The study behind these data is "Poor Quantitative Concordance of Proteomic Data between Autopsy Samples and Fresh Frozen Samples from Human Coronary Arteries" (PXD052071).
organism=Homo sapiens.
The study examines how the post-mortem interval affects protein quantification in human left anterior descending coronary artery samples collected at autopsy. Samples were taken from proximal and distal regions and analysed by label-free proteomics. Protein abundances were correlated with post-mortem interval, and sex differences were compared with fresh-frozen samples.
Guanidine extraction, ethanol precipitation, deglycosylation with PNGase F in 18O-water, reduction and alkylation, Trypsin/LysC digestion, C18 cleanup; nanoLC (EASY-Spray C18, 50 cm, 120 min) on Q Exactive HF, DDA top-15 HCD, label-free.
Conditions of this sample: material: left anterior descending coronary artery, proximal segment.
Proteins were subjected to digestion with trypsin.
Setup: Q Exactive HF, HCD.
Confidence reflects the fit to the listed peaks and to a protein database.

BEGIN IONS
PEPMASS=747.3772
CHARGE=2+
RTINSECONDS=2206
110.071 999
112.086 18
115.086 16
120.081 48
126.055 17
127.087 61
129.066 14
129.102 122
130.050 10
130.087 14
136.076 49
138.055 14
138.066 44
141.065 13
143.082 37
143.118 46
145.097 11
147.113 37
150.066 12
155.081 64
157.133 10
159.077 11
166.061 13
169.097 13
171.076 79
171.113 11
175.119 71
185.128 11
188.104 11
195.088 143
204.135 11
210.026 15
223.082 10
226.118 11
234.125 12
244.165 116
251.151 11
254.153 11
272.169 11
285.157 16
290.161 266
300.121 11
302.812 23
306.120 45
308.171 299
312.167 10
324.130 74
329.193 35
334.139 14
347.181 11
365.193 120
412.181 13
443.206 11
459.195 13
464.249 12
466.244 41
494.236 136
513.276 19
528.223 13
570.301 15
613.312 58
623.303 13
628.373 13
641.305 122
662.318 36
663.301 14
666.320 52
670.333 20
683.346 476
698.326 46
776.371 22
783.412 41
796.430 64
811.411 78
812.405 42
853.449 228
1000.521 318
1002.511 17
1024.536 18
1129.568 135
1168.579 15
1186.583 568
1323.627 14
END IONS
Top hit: QGGPLMVIVEYC(cam)K
Estimated probability: 0.40
Neutral mass: 1492.740 Da
Assigned peaks: y1 = 147.11; y5 = 698.33; y6 = 811.41; b7 = 683.35; b8 = 796.43; b10 = 1024.54; y1-H2O = 129.10; y1-NH3 = 130.09; b7-NH3 = 666.32; imm Y = 136.08